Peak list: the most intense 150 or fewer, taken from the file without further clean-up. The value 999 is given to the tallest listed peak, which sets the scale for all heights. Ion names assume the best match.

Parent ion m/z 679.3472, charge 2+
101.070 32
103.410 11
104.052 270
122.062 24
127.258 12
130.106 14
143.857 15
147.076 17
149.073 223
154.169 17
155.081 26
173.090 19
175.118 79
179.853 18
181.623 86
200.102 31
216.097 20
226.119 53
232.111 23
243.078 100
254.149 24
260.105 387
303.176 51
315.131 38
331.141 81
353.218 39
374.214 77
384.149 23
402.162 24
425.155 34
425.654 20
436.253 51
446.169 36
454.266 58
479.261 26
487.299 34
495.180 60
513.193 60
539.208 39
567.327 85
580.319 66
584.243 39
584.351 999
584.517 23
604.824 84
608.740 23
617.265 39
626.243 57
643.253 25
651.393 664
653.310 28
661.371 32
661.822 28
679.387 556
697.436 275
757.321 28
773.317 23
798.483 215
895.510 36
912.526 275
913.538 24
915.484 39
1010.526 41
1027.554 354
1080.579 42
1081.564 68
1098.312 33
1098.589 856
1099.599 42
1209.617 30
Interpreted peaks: 101.070: immonium Q; 104.052: immonium M; 175.118: y(1); 200.102: int QA; 216.097: int NT; 232.111: a(2); 243.078: b(2)-17; 260.105: b(2); 303.176: y(2); 315.131: int QAD; 331.141: b(3); 374.214: y(3); 402.162: int ADNT; 446.169: b(4); 487.299: y(4); 567.327: y(5)-17; 584.351: y(5); 604.824: y(11)-18^2; 643.253: b(6)-18; 697.436: y(6); 757.321: b(7)-17; 798.483: y(7); 912.526: y(8); 913.538: y(8) isotope; 1010.526: y(9)-17; 1027.554: y(9); 1080.579: y(10)-18; 1081.564: y(10)-17; 1098.589: y(10); 1099.599: y(10) isotope; 1209.617: y(11)-17
Putative peptide: MQADNTLPLAQR (confidence 99%)
Mods: none
Formula: C56H96N18O19S
Bonds covered: 10 of 11
Observed mass: 1356.680 Da

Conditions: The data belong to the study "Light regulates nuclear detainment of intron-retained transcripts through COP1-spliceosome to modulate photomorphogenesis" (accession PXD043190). Sample organism: Arabidopsis thaliana. Experimental condition: genotype: DCS1 overexpression (YFP tag); treatment: immunoprecipitation bait DCS1 (YFP tag). The peptides come from proteins digested with trypsin. Acquisition: HCD on Orbitrap Fusion.